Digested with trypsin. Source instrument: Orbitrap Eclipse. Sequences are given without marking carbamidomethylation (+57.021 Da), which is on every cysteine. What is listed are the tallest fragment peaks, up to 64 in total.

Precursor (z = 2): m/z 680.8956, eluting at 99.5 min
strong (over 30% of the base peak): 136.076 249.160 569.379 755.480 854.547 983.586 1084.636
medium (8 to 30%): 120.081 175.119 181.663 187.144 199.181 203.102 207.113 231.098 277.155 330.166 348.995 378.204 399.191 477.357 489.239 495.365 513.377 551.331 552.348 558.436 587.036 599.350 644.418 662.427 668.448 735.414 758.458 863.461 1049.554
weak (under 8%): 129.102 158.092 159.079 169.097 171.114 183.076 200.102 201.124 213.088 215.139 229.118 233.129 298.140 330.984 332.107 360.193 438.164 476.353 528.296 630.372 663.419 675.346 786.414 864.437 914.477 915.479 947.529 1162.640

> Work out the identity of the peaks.
136.076 is immonium Y, 158.092 is y1-17, 169.097 is int. PA, 175.119 is y1, 187.144 is int. LT-28, 201.124 is int. EV-28, 203.102 is int. TE-28, 213.088 is int. TE-18, 215.139 is int. LT, 229.118 is int. EV, 231.098 is int. TE, 249.160 is a2, 277.155 is b2, 330.166 is int. TEV, 360.193 is b3-18, 378.204 is b3, 489.239 is b4-18, 552.348 is y5-17, 569.379 is y5, 668.448 is y6, 675.346 is b6-18, 755.480 is y7, 854.547 is y8, 983.586 is y9, 1084.636 is y10

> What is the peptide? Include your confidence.
YLTEVSVPALLR
Posterior probability: 99%